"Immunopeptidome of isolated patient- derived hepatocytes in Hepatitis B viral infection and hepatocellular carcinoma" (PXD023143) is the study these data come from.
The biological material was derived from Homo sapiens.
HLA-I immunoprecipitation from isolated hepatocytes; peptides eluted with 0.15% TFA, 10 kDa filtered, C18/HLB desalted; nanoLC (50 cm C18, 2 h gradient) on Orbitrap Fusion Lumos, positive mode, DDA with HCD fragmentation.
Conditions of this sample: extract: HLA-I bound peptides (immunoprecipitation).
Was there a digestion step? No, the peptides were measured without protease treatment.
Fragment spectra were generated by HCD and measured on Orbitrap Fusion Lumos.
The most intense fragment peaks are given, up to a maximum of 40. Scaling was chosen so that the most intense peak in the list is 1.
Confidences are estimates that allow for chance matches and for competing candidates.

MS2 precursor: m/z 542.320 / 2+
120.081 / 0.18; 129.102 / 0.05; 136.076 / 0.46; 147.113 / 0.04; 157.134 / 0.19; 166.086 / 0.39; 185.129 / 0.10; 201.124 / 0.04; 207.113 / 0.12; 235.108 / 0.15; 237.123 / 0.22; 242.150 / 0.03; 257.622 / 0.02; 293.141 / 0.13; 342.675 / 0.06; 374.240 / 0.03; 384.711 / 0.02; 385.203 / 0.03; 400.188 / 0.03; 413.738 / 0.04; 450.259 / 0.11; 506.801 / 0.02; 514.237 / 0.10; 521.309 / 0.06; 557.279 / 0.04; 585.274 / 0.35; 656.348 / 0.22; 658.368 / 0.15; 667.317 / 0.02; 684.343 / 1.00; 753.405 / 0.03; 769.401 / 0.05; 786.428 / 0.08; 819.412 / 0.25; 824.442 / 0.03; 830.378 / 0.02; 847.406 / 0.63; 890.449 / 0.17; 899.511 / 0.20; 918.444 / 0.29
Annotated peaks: 120.081 (imm(F)) | 129.102 (y1-H2O) | 147.113 (y1) | 157.134 (a2) | 185.129 (b2) | 374.240 (y3) | 385.203 (y6-NH3++) | 450.259 (y7++) | 506.801 (y8++) | 521.309 (y4) | 658.368 (y5) | 769.401 (y6-NH3) | 786.428 (y6) | 824.442 (b7) | 899.511 (y7)
Suggested sequence: AILQHFNLK - very strong
Modifications: none
Molecular formula: C51H82N14O12
Monoisotopic mass: 1082.6237 Da
Bonds covered: 8 of 8
Order not shown by the fragments: none
Probable second peptide in the scan: RENNAVYAF (2+, m/z 542.27): 166.086 (y1) | 237.123 (y2) | 400.188 (y3) | 514.237 (b4) | 585.274 (b5) | 684.343 (b6) | 847.406 (b7) | 918.444 (b8)